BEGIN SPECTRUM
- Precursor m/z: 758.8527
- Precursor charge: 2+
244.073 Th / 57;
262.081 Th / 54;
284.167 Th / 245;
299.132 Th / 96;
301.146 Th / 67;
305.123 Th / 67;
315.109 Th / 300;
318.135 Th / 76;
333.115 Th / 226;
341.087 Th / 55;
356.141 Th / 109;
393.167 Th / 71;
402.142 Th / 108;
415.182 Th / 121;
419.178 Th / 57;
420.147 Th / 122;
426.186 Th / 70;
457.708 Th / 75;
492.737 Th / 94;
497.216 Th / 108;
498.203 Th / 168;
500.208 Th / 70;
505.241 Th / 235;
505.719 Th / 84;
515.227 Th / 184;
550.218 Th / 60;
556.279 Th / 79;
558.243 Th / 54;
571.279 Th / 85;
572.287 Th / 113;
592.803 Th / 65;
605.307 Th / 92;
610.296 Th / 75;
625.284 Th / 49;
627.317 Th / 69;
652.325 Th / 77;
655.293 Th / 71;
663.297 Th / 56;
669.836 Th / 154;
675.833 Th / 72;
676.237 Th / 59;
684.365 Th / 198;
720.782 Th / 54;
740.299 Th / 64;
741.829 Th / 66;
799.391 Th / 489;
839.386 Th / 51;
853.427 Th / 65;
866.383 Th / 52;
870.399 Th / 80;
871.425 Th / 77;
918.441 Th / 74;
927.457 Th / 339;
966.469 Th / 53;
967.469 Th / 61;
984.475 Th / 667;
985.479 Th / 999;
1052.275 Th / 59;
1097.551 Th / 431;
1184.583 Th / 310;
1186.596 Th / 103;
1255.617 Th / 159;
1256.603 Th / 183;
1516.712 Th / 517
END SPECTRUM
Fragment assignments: 284.167: y2, 571.279: y5, 684.365: y6, 799.391: y7, 927.457: y9, 984.475: y10, 492.737: y10^2, 1097.551: y11, 1184.583: y12, 592.803: y12^2, 1255.617: y13, 262.081: b2, 333.115: b3, 420.147: b4, 966.469: y10-H2O, 669.836: y14-H2O^2, 244.073: b2-H2O, 315.109: b3-H2O, 402.142: b4-H2O, 515.227: b5-H2O, 305.123: a3, 415.182: N(deam)LGE internal, 967.469: y10-H2O iso1
Top candidate: C(cam)TASLGGAN(deam)LGETHK
Certainty: near certain
Theoretical neutral mass: 1515.6988 Da | Precursor mass error: -5.2 ppm | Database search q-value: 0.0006 | Protein match: CUB and zona pellucida-like domain-containing protein 1 (Cuzd1, P70412) | Position in protein: 32-46 | Organism: Mus musculus | Residues whose order the peaks leave open: C1-T2, G7-A8, G11-T13, H14-K15

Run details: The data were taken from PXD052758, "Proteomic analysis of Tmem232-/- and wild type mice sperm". organism=Mus musculus. The sample: material: sperm from caudal epididymis; time: 8 weeks old; multiplexed genotypes: Tmem232 knockout and wild type. The protease used was trypsin. The spectra were recorded on timsTOF Pro. Fragment m/z values are singly charged equivalents where a charge could be assigned, and as recorded otherwise.